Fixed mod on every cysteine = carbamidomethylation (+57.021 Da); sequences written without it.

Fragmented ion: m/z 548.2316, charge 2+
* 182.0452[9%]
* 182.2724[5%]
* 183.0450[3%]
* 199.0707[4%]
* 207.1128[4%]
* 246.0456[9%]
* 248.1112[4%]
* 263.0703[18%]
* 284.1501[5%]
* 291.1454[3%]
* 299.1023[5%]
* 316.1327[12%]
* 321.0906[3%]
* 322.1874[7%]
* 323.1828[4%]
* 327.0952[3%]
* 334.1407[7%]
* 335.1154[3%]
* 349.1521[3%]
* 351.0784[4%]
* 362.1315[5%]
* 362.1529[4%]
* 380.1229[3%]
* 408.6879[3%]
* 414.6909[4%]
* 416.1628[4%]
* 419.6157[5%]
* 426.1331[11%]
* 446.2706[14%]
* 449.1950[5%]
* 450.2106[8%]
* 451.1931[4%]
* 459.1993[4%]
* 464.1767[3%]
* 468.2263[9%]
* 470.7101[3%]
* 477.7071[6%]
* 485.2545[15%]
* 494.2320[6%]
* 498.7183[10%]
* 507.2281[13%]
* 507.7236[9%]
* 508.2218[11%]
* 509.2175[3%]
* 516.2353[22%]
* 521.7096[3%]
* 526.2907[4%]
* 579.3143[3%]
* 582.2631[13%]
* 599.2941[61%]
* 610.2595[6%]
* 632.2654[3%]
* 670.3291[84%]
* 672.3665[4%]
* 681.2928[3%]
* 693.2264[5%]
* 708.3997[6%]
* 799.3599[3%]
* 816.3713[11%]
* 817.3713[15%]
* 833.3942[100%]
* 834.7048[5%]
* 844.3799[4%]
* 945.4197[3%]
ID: DM(ox)YANYFR, 0.99
Elemental formula: C49H66N12O15S
Precursor error: -0.4 ppm
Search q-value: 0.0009
From protein: Beta-xylanase (Cthe_0912, A3DDW7)
Position in protein: 197-204
Residues whose order the peaks leave open: D1-M2, F7-R8
Annotated peaks: 199.0707 [b2-CH4SO], 263.0703 [b2], 322.1874 [y2], 349.1521 [internal-YAN], 408.6879 [y6-NH3 2+], 426.1331 [b3], 468.2263 [y3-NH3], 485.2545 [y3], 516.2353 [p-CH4SO 2+], 582.2631 [y4-NH3], 599.2941 [y4], 670.3291 [y5], 816.3713 [y6-NH3], 833.3942 [y6]

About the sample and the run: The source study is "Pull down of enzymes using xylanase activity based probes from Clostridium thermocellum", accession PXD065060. The sample originates from Acetivibrio thermocellus DSM 2360. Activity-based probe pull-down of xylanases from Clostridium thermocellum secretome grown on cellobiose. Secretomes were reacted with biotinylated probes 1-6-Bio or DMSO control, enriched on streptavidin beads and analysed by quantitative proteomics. Sample conditions: strain: DSM 2360; material: secretome; medium: MTC medium with cellobiose. The peptides result from digestion with trypsin. MS used: timsTOF HT.